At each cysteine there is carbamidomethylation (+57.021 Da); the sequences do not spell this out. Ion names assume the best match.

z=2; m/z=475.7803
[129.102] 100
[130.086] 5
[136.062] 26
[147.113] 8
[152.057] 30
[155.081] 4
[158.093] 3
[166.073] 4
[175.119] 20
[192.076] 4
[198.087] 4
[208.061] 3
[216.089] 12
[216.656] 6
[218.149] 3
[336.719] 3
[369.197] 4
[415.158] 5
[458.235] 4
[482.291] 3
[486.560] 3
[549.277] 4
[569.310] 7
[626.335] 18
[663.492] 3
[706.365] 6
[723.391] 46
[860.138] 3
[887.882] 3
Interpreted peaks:
  175.119 y_1+ +R
  369.197 y_3+ +GH
  482.291 y_4+ +L
  569.310 y_5+ +S
  626.335 y_6+ +G
  723.391 y_7+ +P
  158.093 y_1-NH3+
  706.365 y_7-NH3+
  549.277 internal-PGSLGH
Candidates:
1. VKPGSLGHR (prob. 0.99)
Chemical formula: C41H71N15O11
Theoretical neutral mass: 949.5457 Da
Bonds covered: 6 of 8
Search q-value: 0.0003
Protein: Phosphopentomutase (deoB, B4EWA2)
Position in protein: 374-382
Organism: Proteus mirabilis
Precursor neutral mass: 949.546 Da

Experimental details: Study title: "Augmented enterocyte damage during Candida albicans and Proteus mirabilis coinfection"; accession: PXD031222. Organisms in this study: Candida albicans and Proteus mirabilis HI4320. Sample details: strain: HI4320; medium: KBM cell culture medium; treatment: none (unconditioned medium); time: 5 h. The proteins were cleaved with trypsin. Measured on Q Exactive HF.